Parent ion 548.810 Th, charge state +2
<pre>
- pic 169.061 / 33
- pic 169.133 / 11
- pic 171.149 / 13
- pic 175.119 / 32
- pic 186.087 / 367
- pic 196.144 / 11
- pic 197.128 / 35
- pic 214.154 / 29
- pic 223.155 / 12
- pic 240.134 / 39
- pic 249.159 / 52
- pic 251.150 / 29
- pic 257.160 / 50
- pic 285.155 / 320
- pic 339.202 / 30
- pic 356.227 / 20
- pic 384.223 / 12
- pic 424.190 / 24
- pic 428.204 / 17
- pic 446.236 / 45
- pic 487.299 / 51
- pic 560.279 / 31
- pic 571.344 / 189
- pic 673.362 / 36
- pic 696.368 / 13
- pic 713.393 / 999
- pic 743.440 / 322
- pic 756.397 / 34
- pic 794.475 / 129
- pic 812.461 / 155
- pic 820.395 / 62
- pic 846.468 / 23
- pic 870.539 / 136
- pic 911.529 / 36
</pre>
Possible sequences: {"ANVVPEALQR": "secure"}
PTMs: none
Calculated mass: 1095.6037 Da
Matched intensity: 63%
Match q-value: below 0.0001
Species: Mus musculus
Neutral mass: 1095.605 Da
Residues whose order the peaks leave open: A1-N2, P5-E6, A7-Q9
Marked peaks:
<pre>
- pic 169.061 / 33 b2-NH3
- pic 169.133 / 11 int(VP-CO)
- pic 171.149 / 13 ?
- pic 175.119 / 32 y1
- pic 186.087 / 367 b2
- pic 196.144 / 11 ?
- pic 197.128 / 35 int(VP)
- pic 214.154 / 29 ?
- pic 223.155 / 12 ?
- pic 240.134 / 39 ?
- pic 249.159 / 52 ?
- pic 251.150 / 29 ?
- pic 257.160 / 50 a3
- pic 285.155 / 320 b3
- pic 339.202 / 30 ?
- pic 356.227 / 20 a4
- pic 384.223 / 12 b4
- pic 424.190 / 24 ?
- pic 428.204 / 17 ?
- pic 446.236 / 45 ?
- pic 487.299 / 51 y4
- pic 560.279 / 31 ?
- pic 571.344 / 189 ?
- pic 673.362 / 36 ?
- pic 696.368 / 13 y6-NH3
- pic 713.393 / 999 y6
- pic 743.440 / 322 ?
- pic 756.397 / 34 ?
- pic 794.475 / 129 ?
- pic 812.461 / 155 y7
- pic 820.395 / 62 ?
- pic 846.468 / 23 ?
- pic 870.539 / 136 ?
- pic 911.529 / 36 y8
</pre>

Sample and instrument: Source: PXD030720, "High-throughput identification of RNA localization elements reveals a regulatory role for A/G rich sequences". Sample species: Mus musculus. The sample: material: RNA pull-down eluate from differentiated neuronal cell lysate; extract: desthiobiotinylated RNA affinity purification. The protease here was trypsin. Instrument for these spectra: Q Exactive HF. Multiply charged fragments may be listed at their singly charged m/z, since the data were charge-deconvoluted.